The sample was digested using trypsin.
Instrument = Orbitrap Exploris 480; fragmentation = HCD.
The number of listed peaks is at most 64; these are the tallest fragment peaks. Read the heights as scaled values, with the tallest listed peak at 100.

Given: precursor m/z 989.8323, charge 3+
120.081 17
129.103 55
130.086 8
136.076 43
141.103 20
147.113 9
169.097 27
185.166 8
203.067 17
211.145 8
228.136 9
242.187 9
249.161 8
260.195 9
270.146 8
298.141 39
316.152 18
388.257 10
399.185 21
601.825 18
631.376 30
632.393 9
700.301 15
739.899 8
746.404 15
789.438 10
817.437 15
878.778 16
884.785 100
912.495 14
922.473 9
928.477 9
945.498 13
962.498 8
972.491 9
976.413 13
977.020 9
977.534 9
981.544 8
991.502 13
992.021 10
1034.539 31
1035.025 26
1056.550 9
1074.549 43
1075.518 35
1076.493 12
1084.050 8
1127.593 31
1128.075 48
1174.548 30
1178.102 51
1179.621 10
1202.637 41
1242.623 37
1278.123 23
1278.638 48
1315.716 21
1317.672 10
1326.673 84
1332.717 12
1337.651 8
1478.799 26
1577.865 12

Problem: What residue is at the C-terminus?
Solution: The residue is lysine (K).

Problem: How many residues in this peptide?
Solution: Length: 26 residues.

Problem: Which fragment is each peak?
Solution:
| m/z | ion |
|---|---|
| 147.113 | y(1) +K |
| 260.195 | y(2) +L |
| 388.257 | y(3) +Q |
| 631.376 | y(6) +SGV |
| 746.404 | y(7) +D |
| 817.437 | y(8) +A |
| 945.498 | y(9) +Q |
| 1074.549 | y(10) +E |
| 1202.637 | y(11) +K |
| 601.825 | y(11)++ |
| 1315.716 | y(12) +I |
| 1478.799 | y(13) +Y |
| 739.899 | y(13)++ |
| 1577.865 | y(14) +V |
| 789.438 | y(14)++ |
| 912.495 | y(16)++ +FV |
| 977.020 | y(17)++ +E |
| 1034.539 | y(18)++ +D |
| 1127.593 | y(19)++ +W |
| 1178.102 | y(20)++ +T |
| 1242.623 | y(21)++ +E |
| 1278.123 | y(22)++ +A |
| 1326.673 | y(23)++ +P |
| 884.785 | y(23)+++ |
| 922.473 | y(24)+++ +I |
| 203.067 | b(2) +SD |
| 316.152 | b(3) +I |
| 129.103 | y(1)-H2O |
| 130.086 | y(1)-NH3 |
| 242.187 | y(2)-H2O |
| 928.477 | y(9)-NH3 |
| 1056.550 | y(10)-H2O |
| 1317.672 | y(23)-H2O++ |
| 298.141 | b(3)-H2O |
| 141.103 | int PA-CO |
| 169.097 | int PA |
| 211.145 | int IP |
| 228.136 | int VQ |
| 700.301 | int PAETWD |
| 120.081 | immonium F |
| 136.076 | immonium Y |

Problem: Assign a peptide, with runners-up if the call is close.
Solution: SDIPAETWDEFVVYIKEQADSGVQLK (confidence 99%)